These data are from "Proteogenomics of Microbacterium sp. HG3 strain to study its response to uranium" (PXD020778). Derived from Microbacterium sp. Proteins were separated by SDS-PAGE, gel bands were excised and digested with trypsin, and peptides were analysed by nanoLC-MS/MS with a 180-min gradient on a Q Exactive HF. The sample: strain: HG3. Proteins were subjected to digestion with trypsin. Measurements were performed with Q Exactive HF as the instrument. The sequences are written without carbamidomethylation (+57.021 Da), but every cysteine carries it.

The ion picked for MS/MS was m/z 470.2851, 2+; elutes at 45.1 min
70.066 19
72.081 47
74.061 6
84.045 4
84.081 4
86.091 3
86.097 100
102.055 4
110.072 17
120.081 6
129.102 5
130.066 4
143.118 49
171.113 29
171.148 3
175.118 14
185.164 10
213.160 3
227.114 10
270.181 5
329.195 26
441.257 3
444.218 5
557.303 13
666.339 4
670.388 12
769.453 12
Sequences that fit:
1) AVVLLDGPR (near certain)
Formula: C42H74N12O12
Monoisotopic mass: 938.5549 Da
Matched intensity: 83%
Backbone bonds with an ion: 6 of 8
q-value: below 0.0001
Matched peaks:
| m/z | ion |
|---|---|
| 70.066 | imm P |
| 72.081 | imm V |
| 86.097 | imm L/I |
| 143.118 | a2 |
| 171.113 | b2 |
| 175.118 | y1 |
| 185.164 | int. VL-CO |
| 213.160 | int. VL |
| 270.181 | b3 |
| 329.195 | y3 |
| 444.218 | y4 |
| 557.303 | y5 |
| 670.388 | y6 |
| 769.453 | y7 |